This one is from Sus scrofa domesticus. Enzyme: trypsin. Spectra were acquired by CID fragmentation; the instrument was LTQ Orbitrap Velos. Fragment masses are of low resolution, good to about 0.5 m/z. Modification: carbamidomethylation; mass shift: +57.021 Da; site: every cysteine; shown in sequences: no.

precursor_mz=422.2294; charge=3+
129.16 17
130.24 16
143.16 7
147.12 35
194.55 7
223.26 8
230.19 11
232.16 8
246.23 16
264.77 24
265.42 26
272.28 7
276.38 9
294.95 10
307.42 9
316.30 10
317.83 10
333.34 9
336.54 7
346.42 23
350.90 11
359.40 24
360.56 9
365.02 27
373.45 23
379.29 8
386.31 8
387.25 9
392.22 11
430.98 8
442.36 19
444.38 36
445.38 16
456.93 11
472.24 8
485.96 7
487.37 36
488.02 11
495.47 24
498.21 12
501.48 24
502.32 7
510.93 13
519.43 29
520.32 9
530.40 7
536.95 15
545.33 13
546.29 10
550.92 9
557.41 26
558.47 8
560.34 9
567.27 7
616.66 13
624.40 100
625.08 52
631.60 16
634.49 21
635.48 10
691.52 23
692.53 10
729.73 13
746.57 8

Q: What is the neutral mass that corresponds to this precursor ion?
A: 1263.666 Da. Working: subtract the proton mass 1.00728 from the m/z, then multiply by 3.

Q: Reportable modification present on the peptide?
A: The answer is no.

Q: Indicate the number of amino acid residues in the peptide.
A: The peptide has 11 residues.

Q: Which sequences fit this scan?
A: {"QFKGLGDCIVK": 0.99}

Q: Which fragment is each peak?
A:
y1+ 147.12
y2+ 246.23
y3+ 359.40
y4+ 519.43
y5+ 634.49
y5++ 317.83
y6+ 691.52
y6++ 346.42
y9++ 495.47
b2+ 276.38
b6+ 631.60
b6++ 316.30
b7+ 746.57
b3-H2O+ 386.31
b4-NH3+ 444.38
b9-H2O++ or y4-H2O+ 501.48
y4+ isotope 520.32
y5+ isotope 635.48
y6+ isotope 692.53

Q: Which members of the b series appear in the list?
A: b2, b6 and b7.

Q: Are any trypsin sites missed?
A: 1 (after K3).

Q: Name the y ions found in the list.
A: y1, y2, y3, y4, y5, y6 and y9.